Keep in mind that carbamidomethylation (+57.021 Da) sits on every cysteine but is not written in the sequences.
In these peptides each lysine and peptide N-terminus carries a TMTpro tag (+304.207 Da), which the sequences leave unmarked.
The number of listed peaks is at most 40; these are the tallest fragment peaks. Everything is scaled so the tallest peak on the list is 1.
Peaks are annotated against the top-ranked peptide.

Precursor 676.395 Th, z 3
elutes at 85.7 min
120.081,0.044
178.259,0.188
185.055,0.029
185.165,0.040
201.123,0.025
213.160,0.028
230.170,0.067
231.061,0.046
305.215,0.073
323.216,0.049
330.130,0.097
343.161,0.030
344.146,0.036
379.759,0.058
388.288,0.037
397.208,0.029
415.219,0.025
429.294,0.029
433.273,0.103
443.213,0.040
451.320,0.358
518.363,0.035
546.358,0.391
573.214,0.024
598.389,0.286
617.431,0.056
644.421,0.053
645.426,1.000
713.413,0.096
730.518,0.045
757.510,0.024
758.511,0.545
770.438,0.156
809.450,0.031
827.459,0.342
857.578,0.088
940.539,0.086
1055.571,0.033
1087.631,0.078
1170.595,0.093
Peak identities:
- 451.320: y1
- 598.389: y2
- 713.413: y3
- 770.438: y4
- 827.459: y5
- 940.539: y6
- 1055.571: y7
- 1170.595: y8
- 433.273: b2
- 546.358: b3
- 645.426: b4
- 758.511: b5
- 857.578: b6
- 1087.631: b8
- 809.450: y5-H2O
- 518.363: a3
- 617.431: a4
- 730.518: a5
- 185.165: internal LV-CO
- 213.160: internal LV
- 231.061: internal N(+0.98)D
- 330.130: internal VN(+0.98)D
- 343.161: internal DLGG
- 344.146: internal N(+0.98)DL
- 443.213: internal IVN(+0.98)D
- 120.081: immonium F
- 305.215: cleaved tag
Best candidate: GALVIVN(+0.98)DLGGDFK
Match probability: 0.99
Modifications: deamidation on N7; Calculated mass: 2026.1596 Da; Share of listed intensity explained: 87%; Protein match: Peroxisomal multifunctional enzyme type 2 (Hsd17b4, P51660); Position in protein: 33-46; Taxon: Mus musculus; Residues the ladder does not order: G1-A2

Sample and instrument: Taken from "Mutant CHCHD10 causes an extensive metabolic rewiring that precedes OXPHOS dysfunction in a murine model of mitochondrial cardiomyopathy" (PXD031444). The origin of the sample is Mus musculus. The sample: material: heart. The proteins underwent trypsin digestion. Mass spectrometer: Orbitrap Fusion Lumos. Fragmentation method: HCD.